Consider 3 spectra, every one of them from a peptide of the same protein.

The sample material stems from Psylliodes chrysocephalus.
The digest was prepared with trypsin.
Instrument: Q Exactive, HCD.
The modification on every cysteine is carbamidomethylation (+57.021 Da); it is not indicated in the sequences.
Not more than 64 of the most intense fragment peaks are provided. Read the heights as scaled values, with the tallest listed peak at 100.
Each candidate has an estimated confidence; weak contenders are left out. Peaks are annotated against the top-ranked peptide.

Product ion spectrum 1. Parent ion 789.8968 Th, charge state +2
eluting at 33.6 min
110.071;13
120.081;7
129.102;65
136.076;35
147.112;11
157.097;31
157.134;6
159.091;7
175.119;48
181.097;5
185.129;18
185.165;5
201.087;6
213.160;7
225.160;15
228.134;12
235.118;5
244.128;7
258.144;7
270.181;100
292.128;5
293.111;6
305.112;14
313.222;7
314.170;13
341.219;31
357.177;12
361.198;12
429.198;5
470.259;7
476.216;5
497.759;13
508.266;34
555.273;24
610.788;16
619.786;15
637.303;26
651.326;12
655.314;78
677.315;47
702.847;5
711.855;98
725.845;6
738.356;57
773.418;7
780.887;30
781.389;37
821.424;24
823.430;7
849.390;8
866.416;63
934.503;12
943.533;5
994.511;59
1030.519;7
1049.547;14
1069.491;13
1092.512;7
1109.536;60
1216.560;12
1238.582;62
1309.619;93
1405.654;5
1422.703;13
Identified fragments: 175.12 = y1 +R, 361.20 = y2 +W, 508.27 = y3 +F, 637.30 = y4 +E, 738.36 = y5 +T, 866.42 = y6 +Q, 994.51 = y7 +K, 497.76 = y7++, 1109.54 = y8 +D, 555.27 = y8++, 1238.58 = y9 +E, 1309.62 = y10 +A, 655.31 = y10++, 1422.70 = y11 +I, 711.86 = y11++, 157.10 = b2 +GV, 270.18 = b3 +I, 341.22 = b4 +A, 470.26 = b5 +E, 702.85 = b12++, 849.39 = y6-NH3, 1092.51 = y8-NH3, 610.79 = y9-H2O++, 823.43 = b8-H2O, 129.10 = a2, 313.22 = a4, 780.89 = precursor-H2O++, 781.39 = precursor-NH3++, 157.13 = IA-CO internal, 185.13 = IA internal, 185.17 = VI-CO internal, 201.09 = AE internal, 213.16 = VI internal, 244.13 = DK internal, 314.17 = IAE internal, 429.20 = IAED internal, 120.08 = imm. F, 159.09 = imm. W
Candidate sequences:
#1 GVIAEDKQTEFWR (99%)

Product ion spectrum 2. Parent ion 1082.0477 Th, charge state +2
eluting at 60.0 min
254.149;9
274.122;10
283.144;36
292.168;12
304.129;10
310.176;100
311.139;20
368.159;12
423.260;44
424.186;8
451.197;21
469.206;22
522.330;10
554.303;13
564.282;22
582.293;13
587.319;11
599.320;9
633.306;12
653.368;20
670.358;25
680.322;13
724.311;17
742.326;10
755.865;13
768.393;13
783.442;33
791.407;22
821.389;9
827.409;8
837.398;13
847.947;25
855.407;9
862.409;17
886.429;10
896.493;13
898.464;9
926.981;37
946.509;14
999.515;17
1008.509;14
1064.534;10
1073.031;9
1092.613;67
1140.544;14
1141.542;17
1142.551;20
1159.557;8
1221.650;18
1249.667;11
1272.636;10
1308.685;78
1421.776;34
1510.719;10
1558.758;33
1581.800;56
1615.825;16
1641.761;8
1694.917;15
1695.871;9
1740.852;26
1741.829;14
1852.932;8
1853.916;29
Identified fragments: 310.18 = y2 +YK, 423.26 = y3 +I, 522.33 = y4 +V, 653.37 = y5 +M, 768.39 = y6 +D, 896.49 = y7 +K, 1092.61 = y9 +PV, 1221.65 = y10 +E, 1308.69 = y11 +S, 1421.78 = y12 +I, 1581.80 = y13 +C, 791.41 = y13++, 847.95 = y14++ +L, 898.46 = y15++ +T, 1852.93 = y16 +G, 926.98 = y16++, 1008.51 = y17++ +Y, 311.14 = b2 +FY, 368.16 = b3 +G, 469.21 = b4 +T, 582.29 = b5 +L, 742.33 = b6 +C, 855.41 = b7 +I, 1510.72 = b13, 755.87 = b13++, 1641.76 = b14 +M, 821.39 = b14++, 1740.85 = b15 +V, 1853.92 = b16 +I, 292.17 = y2-H2O, 999.52 = y17-H2O++, 451.20 = b4-H2O, 564.28 = b5-H2O, 724.31 = b6-H2O, 837.40 = b7-H2O, 862.41 = b15-NH3++, 283.14 = a2, 827.41 = a7, 1073.03 = precursor-H2O++, 274.12 = LC internal, 670.36 = PVKDMV internal
Candidate sequences:
#1 FYGTLCISEPVKDMVIYK (99%)

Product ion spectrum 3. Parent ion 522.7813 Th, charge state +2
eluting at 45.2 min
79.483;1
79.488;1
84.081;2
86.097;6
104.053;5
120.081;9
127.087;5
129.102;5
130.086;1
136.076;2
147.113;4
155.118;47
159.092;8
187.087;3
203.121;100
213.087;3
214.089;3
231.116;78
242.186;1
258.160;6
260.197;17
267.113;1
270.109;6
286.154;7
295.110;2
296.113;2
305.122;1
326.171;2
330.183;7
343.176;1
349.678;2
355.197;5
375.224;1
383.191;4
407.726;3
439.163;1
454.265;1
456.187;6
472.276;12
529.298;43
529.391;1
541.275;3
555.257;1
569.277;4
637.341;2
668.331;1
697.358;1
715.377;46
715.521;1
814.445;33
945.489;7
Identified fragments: 147.11 = y1 +K, 260.20 = y2 +L, 375.22 = y3 +D, 472.28 = y4 +P, 529.30 = y5 +G, 715.38 = y6 +W, 814.45 = y7 +V, 407.73 = y7++, 945.49 = y8 +M, 231.12 = b2 +VM, 330.18 = b3 +V, 129.10 = y1-H2O, 130.09 = y1-NH3, 242.19 = y2-H2O, 454.27 = y4-H2O, 349.68 = y6-NH3++, 203.12 = a2, 213.09 = PD internal, 258.16 = VW-CO internal, 270.11 = GPD internal, 286.15 = VW internal, 326.17 = PDL internal, 343.18 = VWG internal, 383.19 = GPDL internal, 456.19 = WGPD internal, 84.08 = imm. K-NH3, 86.10 = imm. L/I, 104.05 = imm. M, 159.09 = imm. W
Candidate sequences:
#1 VMVWGPDLK (99%)

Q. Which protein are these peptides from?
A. Uncharacterized protein (PSYICH_LOCUS9059, A0A9P0CU43).

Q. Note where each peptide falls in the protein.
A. VMVWGPDLK (38-46), GVIAEDKQTEFWR (89-101), FYGTLCISEPVKDMVIYK (126-143).

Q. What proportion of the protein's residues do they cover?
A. Of the 293 residues in the protein, the peptides cover 40, or 14%.